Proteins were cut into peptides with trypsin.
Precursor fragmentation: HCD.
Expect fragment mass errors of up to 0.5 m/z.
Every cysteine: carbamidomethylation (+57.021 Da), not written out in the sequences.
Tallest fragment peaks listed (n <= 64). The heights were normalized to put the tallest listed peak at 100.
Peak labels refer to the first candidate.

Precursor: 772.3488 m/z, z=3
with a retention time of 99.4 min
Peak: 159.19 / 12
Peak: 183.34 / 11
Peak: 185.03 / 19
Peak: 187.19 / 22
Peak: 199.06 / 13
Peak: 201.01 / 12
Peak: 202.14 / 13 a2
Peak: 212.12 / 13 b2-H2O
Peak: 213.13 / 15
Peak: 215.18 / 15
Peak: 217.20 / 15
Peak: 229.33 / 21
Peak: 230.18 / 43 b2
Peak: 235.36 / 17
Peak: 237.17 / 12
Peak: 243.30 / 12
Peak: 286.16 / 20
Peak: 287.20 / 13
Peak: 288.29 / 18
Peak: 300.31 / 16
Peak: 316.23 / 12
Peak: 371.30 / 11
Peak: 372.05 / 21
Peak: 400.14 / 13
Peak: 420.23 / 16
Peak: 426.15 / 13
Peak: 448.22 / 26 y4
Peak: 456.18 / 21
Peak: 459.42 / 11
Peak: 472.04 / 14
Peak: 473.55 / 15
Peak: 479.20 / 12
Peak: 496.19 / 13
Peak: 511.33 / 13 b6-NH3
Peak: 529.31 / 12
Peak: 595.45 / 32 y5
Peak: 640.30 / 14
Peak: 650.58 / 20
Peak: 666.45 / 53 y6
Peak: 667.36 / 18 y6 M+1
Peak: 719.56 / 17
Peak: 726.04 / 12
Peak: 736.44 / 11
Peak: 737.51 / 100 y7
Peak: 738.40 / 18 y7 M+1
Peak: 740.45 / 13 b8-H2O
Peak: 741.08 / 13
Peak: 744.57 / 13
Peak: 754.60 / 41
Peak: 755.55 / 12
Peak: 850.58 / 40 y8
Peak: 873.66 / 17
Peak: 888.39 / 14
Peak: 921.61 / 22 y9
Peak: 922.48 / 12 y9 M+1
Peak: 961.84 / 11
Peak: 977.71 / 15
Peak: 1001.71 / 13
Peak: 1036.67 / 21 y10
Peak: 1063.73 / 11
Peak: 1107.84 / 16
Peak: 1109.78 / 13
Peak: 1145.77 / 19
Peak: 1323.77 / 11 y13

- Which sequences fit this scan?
  1. DNLGAGTEYASEADALAAFDEGK - 99%

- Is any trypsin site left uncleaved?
  There are none.

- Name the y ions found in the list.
  y4, y5, y6, y7, y8, y9, y10 and y13.

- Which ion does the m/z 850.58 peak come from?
  m/z 850.58: y8, the last 8 residues (LAAFDEGK), charge 1+.

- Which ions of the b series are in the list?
  b2.